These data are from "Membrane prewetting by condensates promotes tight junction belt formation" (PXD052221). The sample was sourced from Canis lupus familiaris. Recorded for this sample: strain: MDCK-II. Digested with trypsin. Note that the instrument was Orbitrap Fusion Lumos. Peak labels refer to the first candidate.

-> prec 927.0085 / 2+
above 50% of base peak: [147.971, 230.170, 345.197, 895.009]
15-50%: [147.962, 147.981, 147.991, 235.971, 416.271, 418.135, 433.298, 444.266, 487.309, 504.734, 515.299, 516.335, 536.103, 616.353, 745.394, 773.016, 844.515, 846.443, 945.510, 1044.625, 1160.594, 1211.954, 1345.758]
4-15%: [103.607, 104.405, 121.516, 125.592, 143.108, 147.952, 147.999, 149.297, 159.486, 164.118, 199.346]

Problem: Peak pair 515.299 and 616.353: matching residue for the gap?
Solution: The spacing comes out at 101.054. That corresponds to threonine (T), residue mass 101.048.

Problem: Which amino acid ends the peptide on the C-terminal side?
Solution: K (lysine).

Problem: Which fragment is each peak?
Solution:
433.298: y2 +GK[TMT6plex]
345.197: b1 +[TMT6plex]-D
444.266: b2 +V
515.299: b3 +A
616.353: b4 +T
745.394: b5 +E
846.443: b6 +T
945.510: b7 +V
1160.594: b10 +GTG
516.335: y3-CH4SO
844.515: y7-CH4SO
1044.625: y9-CH4SO
1345.758: y12-CH4SO
416.271: a2
487.309: a3
895.009: p-CH4SO++
230.170: tag ion

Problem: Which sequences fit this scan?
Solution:
- [TMT6plex]-DVATETVGTGIM[Oxidation]GK[TMT6plex] | almost certain

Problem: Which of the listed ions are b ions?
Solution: b1, b2, b3, b4, b5, b6, b7 and b10.